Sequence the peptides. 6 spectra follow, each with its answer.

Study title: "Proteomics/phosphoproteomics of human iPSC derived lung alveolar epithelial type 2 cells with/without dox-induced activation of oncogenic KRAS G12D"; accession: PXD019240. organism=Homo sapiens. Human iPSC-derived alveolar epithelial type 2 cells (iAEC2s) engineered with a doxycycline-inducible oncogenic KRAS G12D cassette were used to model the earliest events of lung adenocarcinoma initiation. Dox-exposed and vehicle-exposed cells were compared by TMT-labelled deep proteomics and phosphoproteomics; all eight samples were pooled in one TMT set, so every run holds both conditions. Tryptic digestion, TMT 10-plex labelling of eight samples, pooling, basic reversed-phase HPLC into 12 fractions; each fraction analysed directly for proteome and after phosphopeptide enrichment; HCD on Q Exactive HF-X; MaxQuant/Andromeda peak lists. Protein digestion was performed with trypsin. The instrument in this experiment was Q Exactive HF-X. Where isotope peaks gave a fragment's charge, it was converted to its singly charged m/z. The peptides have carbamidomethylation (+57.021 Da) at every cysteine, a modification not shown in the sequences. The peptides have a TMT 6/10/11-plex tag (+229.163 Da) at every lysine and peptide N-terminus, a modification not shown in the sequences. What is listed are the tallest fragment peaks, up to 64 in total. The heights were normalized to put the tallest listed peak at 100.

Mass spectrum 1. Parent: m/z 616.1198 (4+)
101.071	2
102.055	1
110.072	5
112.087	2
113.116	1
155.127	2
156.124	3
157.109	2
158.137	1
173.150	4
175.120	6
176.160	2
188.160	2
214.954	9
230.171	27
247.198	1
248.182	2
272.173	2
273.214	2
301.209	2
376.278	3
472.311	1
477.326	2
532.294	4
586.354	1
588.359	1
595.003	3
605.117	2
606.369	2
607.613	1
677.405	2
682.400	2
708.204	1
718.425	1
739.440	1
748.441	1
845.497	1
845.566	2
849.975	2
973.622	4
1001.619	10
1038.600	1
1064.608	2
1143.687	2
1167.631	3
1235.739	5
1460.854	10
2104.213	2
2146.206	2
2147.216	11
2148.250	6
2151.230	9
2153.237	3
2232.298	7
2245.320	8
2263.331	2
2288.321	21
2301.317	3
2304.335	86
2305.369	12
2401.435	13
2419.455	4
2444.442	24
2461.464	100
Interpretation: ASGKAQPQSGGKAETK
Confidence in the match: highly likely
Molecular formula: C95[13C]16H189N25[15N]4O32
Fragment matches:
101.071: Q immonium
102.055: E immonium
230.171: intact tag
273.214: a1
301.209: b1
376.278: y1
477.326: y2
588.359: y3-H2O
606.369: y3
677.405: y4
682.400: y9²⁺
973.622: a6
1001.619: b6
1235.739: y8
1460.854: y10
2461.464: precursor

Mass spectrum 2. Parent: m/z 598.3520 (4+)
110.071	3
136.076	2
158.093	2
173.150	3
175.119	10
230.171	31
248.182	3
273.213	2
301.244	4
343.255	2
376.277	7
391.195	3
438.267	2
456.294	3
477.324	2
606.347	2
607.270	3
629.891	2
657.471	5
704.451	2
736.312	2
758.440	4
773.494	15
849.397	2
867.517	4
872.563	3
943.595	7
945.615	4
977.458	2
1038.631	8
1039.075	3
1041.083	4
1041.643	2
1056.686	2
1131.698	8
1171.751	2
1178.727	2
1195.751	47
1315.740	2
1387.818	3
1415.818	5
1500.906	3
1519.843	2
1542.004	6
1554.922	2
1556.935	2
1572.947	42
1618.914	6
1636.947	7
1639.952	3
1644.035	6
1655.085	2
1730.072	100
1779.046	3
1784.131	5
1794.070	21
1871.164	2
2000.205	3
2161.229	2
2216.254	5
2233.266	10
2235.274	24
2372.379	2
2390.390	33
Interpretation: AKDVAIKQIESESER
Confidence in the match: highly likely
Molecular formula: C95[13C]12H183N24[15N]3O33
Fragment matches:
158.093: y1-NH3
175.119: y1
230.171: intact tag
273.213: a1
391.195: y3
607.270: y5
736.312: y6
773.494: b3
849.397: y7
872.563: b4
943.595: b5
977.458: y8
1056.686: b6
1542.004: b8
1655.085: b9
1784.131: b10
1871.164: b11
2000.205: b12
2390.390: precursor

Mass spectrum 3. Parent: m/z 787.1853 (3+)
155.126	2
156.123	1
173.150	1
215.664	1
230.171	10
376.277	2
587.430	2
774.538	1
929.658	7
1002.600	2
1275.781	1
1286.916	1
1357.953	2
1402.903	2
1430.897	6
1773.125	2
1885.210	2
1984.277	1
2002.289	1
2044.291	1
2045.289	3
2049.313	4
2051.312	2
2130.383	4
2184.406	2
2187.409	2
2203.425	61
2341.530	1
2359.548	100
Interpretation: KAASGEAKPKVK
Confidence in the match: highly likely
Molecular formula: C93[13C]20H196N21[15N]5O26
Fragment matches:
230.171: intact tag
376.277: y1
587.430: b1
929.658: y4
1002.600: b6
1286.916: y5
1357.953: y6
1402.903: a8
1430.897: b8
1773.125: y11
1885.210: b10
1984.277: b11
2359.548: precursor

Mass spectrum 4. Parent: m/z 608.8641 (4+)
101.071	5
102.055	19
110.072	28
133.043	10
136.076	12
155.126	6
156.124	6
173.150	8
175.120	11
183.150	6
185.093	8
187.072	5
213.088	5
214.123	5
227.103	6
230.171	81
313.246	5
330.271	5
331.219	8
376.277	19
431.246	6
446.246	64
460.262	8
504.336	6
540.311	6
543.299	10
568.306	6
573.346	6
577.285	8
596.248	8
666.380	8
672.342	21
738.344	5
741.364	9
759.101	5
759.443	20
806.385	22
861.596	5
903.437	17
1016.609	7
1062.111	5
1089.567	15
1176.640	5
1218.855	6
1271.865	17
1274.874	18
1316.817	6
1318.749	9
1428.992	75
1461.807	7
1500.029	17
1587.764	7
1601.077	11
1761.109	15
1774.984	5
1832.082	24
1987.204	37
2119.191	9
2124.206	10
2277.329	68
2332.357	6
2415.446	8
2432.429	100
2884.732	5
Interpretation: TDPECTAPIKKQK
Confidence in the match: almost certain
Molecular formula: C96[13C]16H190N22[15N]4O30S
Fragment matches:
101.071: Q immonium
102.055: E immonium
133.043: C(cam) immonium
230.171: intact tag
331.219: b1
376.277: y1
446.246: b2
504.336: y2
543.299: b3
672.342: b4
861.596: y3
1218.855: y4
1428.992: y6
1500.029: y7
1601.077: y8
1761.109: y9
1987.204: y11
2432.429: precursor

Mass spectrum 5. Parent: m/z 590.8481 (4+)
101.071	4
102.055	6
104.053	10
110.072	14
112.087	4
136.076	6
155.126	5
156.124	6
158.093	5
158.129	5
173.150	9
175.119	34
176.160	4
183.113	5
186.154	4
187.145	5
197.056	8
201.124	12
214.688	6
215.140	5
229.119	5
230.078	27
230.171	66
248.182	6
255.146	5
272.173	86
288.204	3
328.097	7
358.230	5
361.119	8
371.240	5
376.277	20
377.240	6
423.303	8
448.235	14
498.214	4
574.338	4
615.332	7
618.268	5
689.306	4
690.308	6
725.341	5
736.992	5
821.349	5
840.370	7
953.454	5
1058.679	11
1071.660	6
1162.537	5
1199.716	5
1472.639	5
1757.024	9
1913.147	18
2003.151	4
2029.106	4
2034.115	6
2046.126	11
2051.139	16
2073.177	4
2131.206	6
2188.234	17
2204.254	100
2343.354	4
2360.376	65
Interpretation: QQEVKQLQKDCIR
Confidence in the match: highly likely
Molecular formula: C93[13C]12H181N26[15N]3O29S
Fragment matches:
101.071: Q immonium
102.055: E immonium
112.087: R-NH3 immonium
158.093: y1-NH3
175.119: y1
230.171: intact tag
288.204: y2
358.230: b1
448.235: y3
615.332: b3
1071.660: b5
1199.716: b6
1913.147: b10
2003.151: y12
2073.177: b11
2360.376: precursor

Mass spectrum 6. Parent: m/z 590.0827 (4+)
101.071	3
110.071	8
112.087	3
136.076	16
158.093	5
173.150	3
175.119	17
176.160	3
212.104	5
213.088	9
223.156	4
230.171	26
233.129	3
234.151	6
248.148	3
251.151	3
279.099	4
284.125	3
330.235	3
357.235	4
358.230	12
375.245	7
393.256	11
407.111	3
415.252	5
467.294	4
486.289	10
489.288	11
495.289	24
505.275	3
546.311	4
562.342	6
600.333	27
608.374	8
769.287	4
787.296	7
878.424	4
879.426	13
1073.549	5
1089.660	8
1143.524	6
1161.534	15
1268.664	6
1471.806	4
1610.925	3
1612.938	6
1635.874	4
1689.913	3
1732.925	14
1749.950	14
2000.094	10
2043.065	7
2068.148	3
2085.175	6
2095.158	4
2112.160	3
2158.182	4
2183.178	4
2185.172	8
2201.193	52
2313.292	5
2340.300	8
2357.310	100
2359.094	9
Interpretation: QHIPYREDKNLTGTAR
Confidence in the match: highly likely
Molecular formula: C97[13C]8H171N29[15N]2O30
Fragment matches:
101.071: Q immonium
110.071: H immonium
112.087: R-NH3 immonium
136.076: Y immonium
158.093: y1-NH3
175.119: y1
230.171: intact tag
248.148: b2²⁺
330.235: a1
358.230: b1
467.294: a2
495.289: b2
505.275: y5
608.374: b3
1089.660: y8
1268.664: b8
1635.874: y12-NH3
1732.925: y13-NH3
1749.950: y13
2000.094: y15
2112.160: b14
2357.310: precursor